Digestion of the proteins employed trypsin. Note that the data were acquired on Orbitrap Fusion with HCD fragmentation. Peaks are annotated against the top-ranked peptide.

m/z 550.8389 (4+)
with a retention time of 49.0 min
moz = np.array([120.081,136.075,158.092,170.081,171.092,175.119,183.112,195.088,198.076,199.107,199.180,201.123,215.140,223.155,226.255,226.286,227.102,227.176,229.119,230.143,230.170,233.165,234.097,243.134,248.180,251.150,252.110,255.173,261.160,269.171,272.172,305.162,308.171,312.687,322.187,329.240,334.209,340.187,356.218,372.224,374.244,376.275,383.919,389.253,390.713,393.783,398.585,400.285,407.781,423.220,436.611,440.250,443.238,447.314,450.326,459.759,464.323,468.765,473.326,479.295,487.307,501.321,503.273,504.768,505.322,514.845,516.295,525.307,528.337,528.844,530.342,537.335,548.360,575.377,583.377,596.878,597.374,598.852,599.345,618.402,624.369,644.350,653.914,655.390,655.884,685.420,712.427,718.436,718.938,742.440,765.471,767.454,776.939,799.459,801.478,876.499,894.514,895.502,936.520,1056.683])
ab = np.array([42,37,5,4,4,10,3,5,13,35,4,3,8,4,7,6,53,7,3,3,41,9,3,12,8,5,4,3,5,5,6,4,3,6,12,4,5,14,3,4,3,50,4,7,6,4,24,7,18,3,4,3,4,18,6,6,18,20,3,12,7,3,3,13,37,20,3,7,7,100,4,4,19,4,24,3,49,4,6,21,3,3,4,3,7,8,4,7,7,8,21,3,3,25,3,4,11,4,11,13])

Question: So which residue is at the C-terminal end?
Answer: Lysine, symbol K.

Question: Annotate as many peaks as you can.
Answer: y1 +K[TMT6plex] = 376.275, y2 +E = 505.322, y3 +L = 618.402, y4 +F = 765.471, y5 +E = 894.514, b3^2 +[TMT6plex]-K[TMT6plex]VQ = 407.781, b4^2 +L = 464.323, b5 +E = 1056.683, b5^2 = 528.844, b6^2 +H = 597.374, b6^3 = 398.585, b7^2 +L = 653.914, b8^2 +E = 718.436, b8^3 = 479.295, y2-H2O = 487.307, y5-H2O = 876.499, imm(F) = 120.081, intact tag = 230.170, b8^2 M+1 = 718.938

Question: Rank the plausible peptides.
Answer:
* [TMT6plex]-K[TMT6plex]VQLEHLEFLEK[TMT6plex], probability 0.99

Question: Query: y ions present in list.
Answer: y1, y2, y3, y4 and y5.

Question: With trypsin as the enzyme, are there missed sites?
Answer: 1 left uncut: after K1.

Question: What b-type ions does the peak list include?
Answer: b3, b4, b5, b6, b7 and b8.

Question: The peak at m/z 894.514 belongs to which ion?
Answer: Peak at m/z 894.514, assigned y5: the last 5 residues (EFLEK), charge 1+.